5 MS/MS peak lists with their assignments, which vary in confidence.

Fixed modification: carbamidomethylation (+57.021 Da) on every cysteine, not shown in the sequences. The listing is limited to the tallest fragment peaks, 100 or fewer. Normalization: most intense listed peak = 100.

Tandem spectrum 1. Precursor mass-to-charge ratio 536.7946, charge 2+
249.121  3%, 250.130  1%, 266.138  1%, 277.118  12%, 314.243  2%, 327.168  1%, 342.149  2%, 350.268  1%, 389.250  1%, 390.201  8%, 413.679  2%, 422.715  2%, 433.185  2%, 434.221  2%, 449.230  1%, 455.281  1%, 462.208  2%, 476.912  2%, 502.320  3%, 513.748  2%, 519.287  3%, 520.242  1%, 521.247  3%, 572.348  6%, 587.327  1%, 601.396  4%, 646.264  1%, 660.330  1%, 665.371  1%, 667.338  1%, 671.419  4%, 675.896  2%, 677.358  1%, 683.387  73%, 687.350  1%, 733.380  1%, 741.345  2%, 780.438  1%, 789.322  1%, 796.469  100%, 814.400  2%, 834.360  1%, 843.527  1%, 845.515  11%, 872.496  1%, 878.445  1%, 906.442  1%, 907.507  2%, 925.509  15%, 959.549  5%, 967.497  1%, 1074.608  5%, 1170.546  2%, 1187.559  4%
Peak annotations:
* 249.121 = a2
* 277.118 = b2
* 389.250 = y2
* 390.201 = b3
* 519.287 = y3-NH3
* 665.371 = y4-H2O
* 683.387 = y4
* 796.469 = y5
* 907.507 = y6-H2O
* 925.509 = y6
Likeliest peptide: FEIFFK[hydroxyisobutyryl]R
ID confidence: 0.90

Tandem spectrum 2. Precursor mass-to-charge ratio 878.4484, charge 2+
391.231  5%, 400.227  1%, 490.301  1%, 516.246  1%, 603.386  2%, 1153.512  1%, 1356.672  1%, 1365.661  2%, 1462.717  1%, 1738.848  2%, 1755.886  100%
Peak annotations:
* 391.231 = y3
* 490.301 = y4
* 603.386 = y5
* 1153.512 = b10
* 1356.672 = y12
* 1365.661 = b12
* 1462.717 = b13
* 1755.886 = precursor
Likeliest peptide: K[Lactyl]AQDEGHLSDIVPFK
ID confidence: 0.40
Competing matches: another sequence or form (prob. 0.60)

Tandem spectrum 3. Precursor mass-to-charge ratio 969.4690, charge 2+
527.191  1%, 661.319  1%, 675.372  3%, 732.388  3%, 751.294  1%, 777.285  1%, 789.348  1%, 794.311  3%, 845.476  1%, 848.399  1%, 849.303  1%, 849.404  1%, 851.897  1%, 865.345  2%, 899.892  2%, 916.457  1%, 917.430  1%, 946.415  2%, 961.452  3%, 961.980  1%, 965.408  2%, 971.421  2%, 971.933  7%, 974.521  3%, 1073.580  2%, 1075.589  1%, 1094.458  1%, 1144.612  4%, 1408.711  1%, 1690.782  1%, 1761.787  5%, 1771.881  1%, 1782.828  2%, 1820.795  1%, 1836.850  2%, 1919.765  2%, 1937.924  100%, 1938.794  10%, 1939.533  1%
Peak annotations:
* 675.372 = y5
* 732.388 = y6
* 777.285 = b6-NH3
* 794.311 = b6
* 845.476 = y7
* 848.399 = y14++
* 851.897 = b14-H2O++
* 865.345 = b7
* 946.415 = b8-H2O
* 974.521 = y8
* 1073.580 = y9
* 1144.612 = y10
* 1937.924 = precursor
Likeliest peptide: IENCNYAVELGK[hydroxyisobutyryl]NEAK
ID confidence: 0.35
Competing matches: another sequence or form (prob. 0.65)

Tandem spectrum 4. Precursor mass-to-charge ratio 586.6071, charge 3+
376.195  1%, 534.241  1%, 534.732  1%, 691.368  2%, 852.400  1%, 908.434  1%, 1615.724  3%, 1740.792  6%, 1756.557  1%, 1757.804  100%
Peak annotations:
* 691.368 = y5
* 1615.724 = y13
* 1757.804 = precursor
Likeliest peptide: AAAHHYGAQCDK[hydroxyisobutyryl]TNK
ID confidence: 0.30
Competing matches: another sequence or form (prob. 0.70)

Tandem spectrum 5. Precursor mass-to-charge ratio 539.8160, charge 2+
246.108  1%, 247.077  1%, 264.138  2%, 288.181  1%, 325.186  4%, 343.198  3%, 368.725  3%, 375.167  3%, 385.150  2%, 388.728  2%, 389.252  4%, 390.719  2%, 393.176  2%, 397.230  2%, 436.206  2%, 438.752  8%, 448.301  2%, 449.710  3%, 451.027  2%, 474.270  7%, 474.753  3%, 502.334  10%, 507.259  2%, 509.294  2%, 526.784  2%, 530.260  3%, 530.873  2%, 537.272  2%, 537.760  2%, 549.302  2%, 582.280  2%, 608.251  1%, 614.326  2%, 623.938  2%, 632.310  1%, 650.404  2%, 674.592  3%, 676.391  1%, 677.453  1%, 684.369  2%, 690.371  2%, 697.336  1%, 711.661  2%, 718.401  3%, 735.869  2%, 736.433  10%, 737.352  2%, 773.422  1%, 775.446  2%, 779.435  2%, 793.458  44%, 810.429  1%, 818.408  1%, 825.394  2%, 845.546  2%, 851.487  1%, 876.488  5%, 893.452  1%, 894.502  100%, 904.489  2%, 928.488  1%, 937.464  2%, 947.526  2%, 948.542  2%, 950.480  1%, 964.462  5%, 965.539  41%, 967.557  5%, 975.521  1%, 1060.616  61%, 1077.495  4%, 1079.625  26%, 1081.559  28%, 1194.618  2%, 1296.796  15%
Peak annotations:
* 246.108 = int. TGS
* 325.186 = b4-H2O
* 343.198 = b4
* 368.725 = y5++
* 389.252 = y2
* 393.176 = int. TGSF
* 397.230 = y6++
* 438.752 = y7-H2O++
* 474.270 = y8-H2O++
* 474.753 = y8-NH3++
* 502.334 = y3
* 690.371 = b7
* 736.433 = y5
* 775.446 = y6-H2O
* 793.458 = y6
* 876.488 = y7-H2O
* 894.502 = y7
* 947.526 = y8-H2O
* 965.539 = y8
Likeliest peptide: IATGSFLK[hydroxyisobutyryl]R
ID confidence: 0.90

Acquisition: Sample from Mus musculus. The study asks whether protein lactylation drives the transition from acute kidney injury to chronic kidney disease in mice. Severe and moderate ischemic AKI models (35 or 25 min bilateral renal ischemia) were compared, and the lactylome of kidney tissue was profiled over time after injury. The digest was prepared with trypsin. Data were collected on timsTOF Pro. Fragment m/z values are singly charged equivalents where a charge could be assigned, and as recorded otherwise.